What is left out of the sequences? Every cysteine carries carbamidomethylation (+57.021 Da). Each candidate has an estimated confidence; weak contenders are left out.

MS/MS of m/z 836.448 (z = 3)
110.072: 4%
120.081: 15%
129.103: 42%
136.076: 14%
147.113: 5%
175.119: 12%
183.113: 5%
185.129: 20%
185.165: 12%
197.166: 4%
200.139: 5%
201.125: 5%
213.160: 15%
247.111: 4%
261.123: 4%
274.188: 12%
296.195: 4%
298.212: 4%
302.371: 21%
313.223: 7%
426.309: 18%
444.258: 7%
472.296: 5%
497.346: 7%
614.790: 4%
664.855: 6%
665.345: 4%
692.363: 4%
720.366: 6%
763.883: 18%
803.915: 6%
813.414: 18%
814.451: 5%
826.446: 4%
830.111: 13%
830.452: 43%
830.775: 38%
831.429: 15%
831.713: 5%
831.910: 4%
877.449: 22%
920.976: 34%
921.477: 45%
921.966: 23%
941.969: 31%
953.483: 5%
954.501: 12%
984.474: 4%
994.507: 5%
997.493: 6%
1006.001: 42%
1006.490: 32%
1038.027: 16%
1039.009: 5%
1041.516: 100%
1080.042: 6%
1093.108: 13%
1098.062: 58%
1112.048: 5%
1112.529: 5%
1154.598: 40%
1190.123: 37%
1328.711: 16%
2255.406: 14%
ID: KALLAQEQVSFFEEERNILSR 99%
Molecular formula: C111H179N31O35
Monoisotopic mass: 2506.3180 Da
Intensity explained: 56%
Protein match: Citron Rho-interacting kinase (CIT, O14578)
Residues: 131-151
Taxon: Homo sapiens
Fragment ions: imm F at 120.081; y1 at 175.119; b2-NH3 at 183.113; internal-AL at 185.129; b2 at 200.139; internal-LS at 201.125; b3-NH3 at 296.195; internal-ALL at 298.212; b3 at 313.223; b4 at 426.309; y7²⁺ at 444.258; b5 at 497.346; y11²⁺ at 720.366; y12²⁺ at 763.883; y13²⁺ at 813.414; precursor-H2O³⁺ at 830.452; precursor-NH3³⁺ at 830.775; y14²⁺ at 877.449; y15²⁺ at 941.969; b16²⁺ at 953.483; y16-NH3²⁺ at 997.493; y16²⁺ at 1006.001; y17²⁺ at 1041.516; y18²⁺ at 1098.062; y19²⁺ at 1154.598; y20²⁺ at 1190.123

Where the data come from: The specimen is from Homo sapiens. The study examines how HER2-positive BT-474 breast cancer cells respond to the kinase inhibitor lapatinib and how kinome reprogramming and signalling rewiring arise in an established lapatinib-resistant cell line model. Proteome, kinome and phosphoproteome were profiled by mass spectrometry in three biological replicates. Sample details: material: cultured breast cancer cells. Enzyme used for proteolysis: trypsin. Fragmentation by HCD.